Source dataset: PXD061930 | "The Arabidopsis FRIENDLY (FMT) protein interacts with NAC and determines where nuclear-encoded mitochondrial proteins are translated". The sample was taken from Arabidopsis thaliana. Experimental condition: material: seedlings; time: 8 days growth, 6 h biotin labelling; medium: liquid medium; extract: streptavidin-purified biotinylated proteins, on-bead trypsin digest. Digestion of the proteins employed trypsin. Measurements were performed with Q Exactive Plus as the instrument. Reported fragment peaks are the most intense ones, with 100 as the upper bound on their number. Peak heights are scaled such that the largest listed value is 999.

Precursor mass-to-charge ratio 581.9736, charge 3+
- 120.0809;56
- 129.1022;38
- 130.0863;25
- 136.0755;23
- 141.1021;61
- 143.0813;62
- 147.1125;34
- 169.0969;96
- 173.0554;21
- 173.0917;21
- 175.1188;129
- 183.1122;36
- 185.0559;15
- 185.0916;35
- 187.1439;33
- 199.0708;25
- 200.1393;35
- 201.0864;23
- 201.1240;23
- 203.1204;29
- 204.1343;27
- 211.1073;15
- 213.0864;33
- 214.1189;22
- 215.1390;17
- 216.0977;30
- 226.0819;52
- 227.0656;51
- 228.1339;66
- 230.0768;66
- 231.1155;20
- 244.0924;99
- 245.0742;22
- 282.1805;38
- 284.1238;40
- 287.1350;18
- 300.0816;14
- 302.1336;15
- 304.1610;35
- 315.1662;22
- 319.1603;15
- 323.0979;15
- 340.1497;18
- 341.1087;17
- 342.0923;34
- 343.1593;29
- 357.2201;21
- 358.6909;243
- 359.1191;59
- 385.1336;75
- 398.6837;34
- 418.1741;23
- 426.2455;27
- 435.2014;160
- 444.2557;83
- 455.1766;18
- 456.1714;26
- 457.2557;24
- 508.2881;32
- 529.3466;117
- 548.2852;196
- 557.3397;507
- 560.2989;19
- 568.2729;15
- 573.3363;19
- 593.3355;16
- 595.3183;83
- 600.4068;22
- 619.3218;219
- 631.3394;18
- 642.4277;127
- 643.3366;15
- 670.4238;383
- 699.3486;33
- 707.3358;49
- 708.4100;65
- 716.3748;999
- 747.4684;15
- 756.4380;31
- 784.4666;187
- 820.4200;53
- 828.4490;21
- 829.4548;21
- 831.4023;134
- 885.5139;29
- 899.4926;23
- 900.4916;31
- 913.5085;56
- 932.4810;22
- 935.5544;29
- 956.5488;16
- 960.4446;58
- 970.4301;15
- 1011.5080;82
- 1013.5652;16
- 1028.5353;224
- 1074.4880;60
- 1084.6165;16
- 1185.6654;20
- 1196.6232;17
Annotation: 175.12 y1, 304.16 y2, 435.20 y3, 548.29 y4, 619.32 y5, 716.37 y6, 358.69 y6(2+), 831.40 y7, 960.44 y8, 1074.49 y9, 357.22 b3, 444.26 b4, 557.34 b5, 670.42 b6, 784.47 b7, 913.51 b8, 457.26 b8(2+), 1028.54 b9, 1196.62 b11, 287.14 y2-17, 418.17 y3-17, 699.35 y6-17, 426.25 b4-18, 214.12 b4-17(2+), 1011.51 b9-17, 529.35 a5, 642.43 a6, 885.51 a8, 141.10 internal-PA-28, 169.10 internal-PA, 183.11 internal-LS-18, 185.09 internal-DP-28, 200.14 internal-LN-28, 201.12 internal-LS, 213.09 internal-DP, 216.10 internal-NE-28, 226.08 internal-NE-18, 227.07 internal-ED-18, 228.13 internal-LN, 244.09 internal-NE, 245.07 internal-ED, 282.18 internal-PAI, 284.12 internal-DPA, 341.11 internal-NED-18, 359.12 internal-NED, 456.17 internal-NEDP
Peptide call: RLSSLLNEDPAIMER (confidence 99%)
Theoretical neutral mass: 1742.8985 Da
Share of listed intensity explained: 77%
Backbone bonds with an ion: 12 of 14
Precursor neutral mass: 1742.899 Da
Order not shown by the fragments: R1-S3